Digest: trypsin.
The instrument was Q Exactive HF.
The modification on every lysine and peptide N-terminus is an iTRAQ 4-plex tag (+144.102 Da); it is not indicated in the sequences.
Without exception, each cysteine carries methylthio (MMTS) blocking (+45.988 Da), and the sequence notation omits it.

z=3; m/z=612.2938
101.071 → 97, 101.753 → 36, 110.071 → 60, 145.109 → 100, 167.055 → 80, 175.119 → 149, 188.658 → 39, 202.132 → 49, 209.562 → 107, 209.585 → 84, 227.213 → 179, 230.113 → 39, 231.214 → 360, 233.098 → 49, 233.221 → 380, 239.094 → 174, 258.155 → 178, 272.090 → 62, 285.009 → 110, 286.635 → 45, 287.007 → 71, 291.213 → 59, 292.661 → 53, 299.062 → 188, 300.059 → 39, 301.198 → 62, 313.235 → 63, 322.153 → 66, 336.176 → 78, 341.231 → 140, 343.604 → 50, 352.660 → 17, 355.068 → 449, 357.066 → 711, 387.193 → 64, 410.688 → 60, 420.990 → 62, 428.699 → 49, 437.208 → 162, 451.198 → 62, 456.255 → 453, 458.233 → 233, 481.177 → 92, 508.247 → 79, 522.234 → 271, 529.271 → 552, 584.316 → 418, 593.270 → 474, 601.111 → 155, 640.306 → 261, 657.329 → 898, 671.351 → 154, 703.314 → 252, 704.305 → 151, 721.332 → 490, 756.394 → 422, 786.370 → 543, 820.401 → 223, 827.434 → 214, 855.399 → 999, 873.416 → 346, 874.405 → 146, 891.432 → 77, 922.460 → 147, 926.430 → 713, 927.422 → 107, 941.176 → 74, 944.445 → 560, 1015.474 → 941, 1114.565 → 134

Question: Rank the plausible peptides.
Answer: PVDQSDSAAVQAAEM[Oxidation]R 0.99

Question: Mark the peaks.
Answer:
175.119  y1
322.153  y2
451.198  y3
522.234  y4
593.270  y5
721.332  y6
820.401  y7
891.432  y8
341.231  b2
456.255  b3
584.316  b4
671.351  b5
786.370  b6
873.416  b7
944.445  b8
1015.474  b9
1114.565  b10
258.155  y2-CH4SO
458.233  y4-CH4SO
529.271  y5-CH4SO
657.329  y6-CH4SO
703.314  y6-H2O
704.305  y6-NH3
352.660  y6-NH3++
827.434  y8-CH4SO
874.405  y8-NH3
437.208  y8-H2O++
855.399  b7-H2O
926.430  b8-H2O
927.422  b8-NH3
313.235  a2
230.113  internal SAA
101.071  immonium Q
145.109  whole tag